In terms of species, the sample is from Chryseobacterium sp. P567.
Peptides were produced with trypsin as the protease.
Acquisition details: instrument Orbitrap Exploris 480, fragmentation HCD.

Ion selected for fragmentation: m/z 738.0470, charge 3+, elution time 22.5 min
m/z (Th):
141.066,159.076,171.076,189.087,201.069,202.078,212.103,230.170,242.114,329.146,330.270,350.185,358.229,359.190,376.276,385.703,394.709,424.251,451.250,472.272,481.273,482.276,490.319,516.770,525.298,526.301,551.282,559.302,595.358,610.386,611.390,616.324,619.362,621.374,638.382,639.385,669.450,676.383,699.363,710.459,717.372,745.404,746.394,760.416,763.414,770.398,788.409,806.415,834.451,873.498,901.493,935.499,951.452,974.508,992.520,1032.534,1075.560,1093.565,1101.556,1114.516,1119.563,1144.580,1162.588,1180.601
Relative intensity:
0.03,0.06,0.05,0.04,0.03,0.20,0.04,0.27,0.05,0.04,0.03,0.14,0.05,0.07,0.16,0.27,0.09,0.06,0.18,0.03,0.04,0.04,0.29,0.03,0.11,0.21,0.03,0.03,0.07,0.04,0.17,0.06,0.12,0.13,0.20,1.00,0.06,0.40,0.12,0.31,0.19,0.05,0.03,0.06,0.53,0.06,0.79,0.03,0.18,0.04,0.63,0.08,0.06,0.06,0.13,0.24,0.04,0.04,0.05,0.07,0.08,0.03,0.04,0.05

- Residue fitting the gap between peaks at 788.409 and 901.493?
  The observed gap, 113.084, agrees with the residue mass of leucine or isoleucine (L/I), 113.084.

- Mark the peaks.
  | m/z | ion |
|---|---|
| 376.276 | y1 |
| 490.319 | y2 |
| 619.362 | y3 |
| 676.383 | y4 |
| 763.414 | y5 |
| 834.451 | y6 |
| 935.499 | y7 |
| 992.520 | y8 |
| 1093.565 | y9 |
| 1180.601 | y10 |
| 358.229 | b1 |
| 472.272 | b2 |
| 559.302 | b3 |
| 616.324 | b4 |
| 717.372 | b5 |
| 788.409 | b6 |
| 901.493 | b7 |
| 1032.534 | b8 |
| 1119.563 | b9 |
| 745.404 | y5-H2O |
| 746.394 | y5-NH3 |
| 974.508 | y8-H2O |
| 1075.560 | y9-H2O |
| 1162.588 | y10-H2O |
| 699.363 | b5-H2O |
| 770.398 | b6-H2O |
| 1101.556 | b9-H2O |
| 760.416 | a6 |
| 873.498 | a7 |
| 141.066 | internal-GT-H2O |
| 159.076 | internal-GT |
| 171.076 | internal-ST-H2O |
| 189.087 | internal-ST |
| 230.170 | whole tag |

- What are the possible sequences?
  (tmt)-QNSGTALMSTGTASGENK(tmt) (0.99)

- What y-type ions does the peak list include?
  y1, y2, y3, y4, y5, y6, y7, y8, y9 and y10.

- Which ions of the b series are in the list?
  b1, b2, b3, b4, b5, b6, b7, b8 and b9.

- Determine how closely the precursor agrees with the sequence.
  The calculated m/z equals 738.0475; accordingly, the error equals -0.7 ppm.